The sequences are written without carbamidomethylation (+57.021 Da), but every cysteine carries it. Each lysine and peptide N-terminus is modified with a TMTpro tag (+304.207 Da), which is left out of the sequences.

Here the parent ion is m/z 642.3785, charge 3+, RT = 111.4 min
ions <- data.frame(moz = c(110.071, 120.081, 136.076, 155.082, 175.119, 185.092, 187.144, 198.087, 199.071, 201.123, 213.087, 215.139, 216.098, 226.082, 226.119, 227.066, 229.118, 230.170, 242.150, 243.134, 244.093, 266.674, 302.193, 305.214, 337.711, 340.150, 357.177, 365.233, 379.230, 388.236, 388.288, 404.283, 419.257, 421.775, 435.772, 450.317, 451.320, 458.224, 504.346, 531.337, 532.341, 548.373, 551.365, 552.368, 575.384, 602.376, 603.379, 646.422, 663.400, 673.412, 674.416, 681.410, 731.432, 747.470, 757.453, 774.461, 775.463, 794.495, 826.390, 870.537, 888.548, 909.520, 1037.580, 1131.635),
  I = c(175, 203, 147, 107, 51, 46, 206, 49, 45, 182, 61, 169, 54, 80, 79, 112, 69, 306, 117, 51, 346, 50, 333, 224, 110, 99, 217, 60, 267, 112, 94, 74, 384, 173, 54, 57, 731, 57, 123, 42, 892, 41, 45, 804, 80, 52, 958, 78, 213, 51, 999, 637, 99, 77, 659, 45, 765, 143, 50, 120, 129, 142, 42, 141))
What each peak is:
451.32  y1 +K
552.37  y2 +T
681.41  y3 +E
794.50  y4 +I
909.52  y5 +D
1037.58  y6 +Q
419.26  b1 +N
532.34  b2 +L
603.38  b3 +A
674.42  b4 +A
775.46  b5 +T
888.55  b6 +L
1131.64  b8 +QD
663.40  y3-H2O
757.45  b5-H2O
870.54  b6-H2O
504.35  a2
575.38  a3
646.42  a4
747.47  a5
187.14  int. TL-CO
201.12  int. DI-CO
215.14  int. TL
216.10  int. QD-CO
229.12  int. DI
242.15  int. LQ
243.13  int. IE
244.09  int. QD
357.18  int. LQD
458.22  int. TLQD
305.21  whole tag
ID: NLAATLQDIETK
Chance of being right: 99%
Competing matches: nothing close
Error: +0.5 ppm | Intensity explained: 74% | Cleavages seen: 11 of 11 | Taxon: Homo sapiens | Residues the ladder does not order: none

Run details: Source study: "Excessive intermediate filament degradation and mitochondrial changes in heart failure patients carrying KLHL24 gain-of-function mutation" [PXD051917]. The sample was taken from Homo sapiens. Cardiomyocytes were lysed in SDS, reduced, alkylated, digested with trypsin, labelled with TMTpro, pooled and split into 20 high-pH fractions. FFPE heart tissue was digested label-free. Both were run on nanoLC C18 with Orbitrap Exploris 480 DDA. The digest was prepared with trypsin. Instrument: Orbitrap Exploris 480, HCD.